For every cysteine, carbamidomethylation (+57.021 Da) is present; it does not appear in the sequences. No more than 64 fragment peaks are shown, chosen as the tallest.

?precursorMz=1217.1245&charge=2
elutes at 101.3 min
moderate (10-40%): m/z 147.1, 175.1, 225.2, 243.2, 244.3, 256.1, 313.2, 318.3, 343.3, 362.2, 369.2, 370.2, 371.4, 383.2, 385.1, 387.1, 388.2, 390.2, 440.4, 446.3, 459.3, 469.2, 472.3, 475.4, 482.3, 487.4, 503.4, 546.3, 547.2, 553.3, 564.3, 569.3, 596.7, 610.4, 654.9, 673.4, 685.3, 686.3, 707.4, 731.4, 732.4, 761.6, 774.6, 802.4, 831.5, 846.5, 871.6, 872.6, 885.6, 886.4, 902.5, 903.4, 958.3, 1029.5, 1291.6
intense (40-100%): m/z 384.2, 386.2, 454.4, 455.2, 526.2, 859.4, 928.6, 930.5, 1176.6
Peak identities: b5 at 455.2 | b6 at 526.2 | b4 at 384.2 | y9 at 928.6 | b10 at 930.5 | b9 at 859.4 | b3 at 313.2 | b2 at 256.1 | y5 at 475.4 | b11 at 1029.5 | y12 at 1291.6 | b8 at 802.4 | y7 at 732.4 | b7 at 673.4 | a10 at 902.5 | b4 isotope at 385.1 | y6 at 546.3 | y8 at 831.5 | y4 at 362.2 | y1 at 147.1
Likeliest peptide: (+26.02)-TQGAAAFEGAVIAYEPVWAIGTGK 90%
Mods: an acetaldehyde adduct on the N-terminus; Theoretical neutral mass: 2432.2376 Da; Mass error: -1.3 ppm; Bonds covered: 18 of 23; Measured neutral mass: 2432.234 Da; Order not fixed by the main ion series: T1-Q2, A13-E15, G21-G23

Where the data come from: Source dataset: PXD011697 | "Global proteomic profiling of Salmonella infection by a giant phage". Organism: Salmonella phage SPN3US. Sample conditions: material: cells; medium: M9CA medium with glucose. The proteins were cleaved with trypsin. What were the spectra measured on? Orbitrap Fusion Lumos. Fragment m/z values are accurate only to about 0.5.